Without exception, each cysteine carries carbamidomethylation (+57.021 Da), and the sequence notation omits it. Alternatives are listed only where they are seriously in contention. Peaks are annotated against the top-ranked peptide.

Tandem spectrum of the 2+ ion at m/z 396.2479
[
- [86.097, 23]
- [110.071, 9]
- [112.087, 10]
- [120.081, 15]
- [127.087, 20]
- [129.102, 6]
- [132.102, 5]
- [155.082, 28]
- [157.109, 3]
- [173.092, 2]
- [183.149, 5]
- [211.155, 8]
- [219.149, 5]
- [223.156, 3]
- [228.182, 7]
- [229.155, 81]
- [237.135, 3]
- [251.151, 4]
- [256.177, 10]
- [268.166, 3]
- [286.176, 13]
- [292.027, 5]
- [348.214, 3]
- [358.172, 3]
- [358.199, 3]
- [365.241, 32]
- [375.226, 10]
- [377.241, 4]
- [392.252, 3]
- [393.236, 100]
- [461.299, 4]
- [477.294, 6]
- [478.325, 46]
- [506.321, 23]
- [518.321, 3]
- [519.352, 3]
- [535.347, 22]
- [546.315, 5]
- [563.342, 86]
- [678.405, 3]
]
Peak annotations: 132.102 (y1), 229.155 (y2), 286.176 (y3), 256.177 (b2), 393.236 (b3), 506.321 (b4), 563.342 (b5), 268.166 (y3-H2O), 375.226 (b3-H2O), 546.315 (b5-NH3), 228.182 (a2), 365.241 (a3), 478.325 (a4), 535.347 (a5), 127.087 (GP-CO internal), 155.082 (GP internal), 223.156 (HL-CO internal), 237.135 (VH internal), 251.151 (HL internal), 86.097 (immonium L/I), 110.071 (immonium H), 112.087 (immonium R-NH3)
Potential peptides:
1) RVHLGPL	99%
Formula: C36H62N12O8 | Theoretical neutral mass: 790.4814 Da | Mass error: -0.1 ppm | Explained intensity: 87% | Bond coverage: 5 of 6 | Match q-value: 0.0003

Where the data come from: Material from Caenorhabditis elegans was analysed. Sample details: strain: syp-4::ha(ie29); gfp::cosa-1(meIs8); genotype: HA-tagged SYP-4, GFP-tagged COSA-1; material: meiotic nuclei from germline; time: young adult (48 hours after L1); medium: peptone-enriched nematode growth medium with E. coli OP50; treatment: bait: anti-HA antibody (SYP-4::HA); extract: anti-HA immunoprecipitation, in-gel digestion. Proteolysis was carried out with chymotrypsin.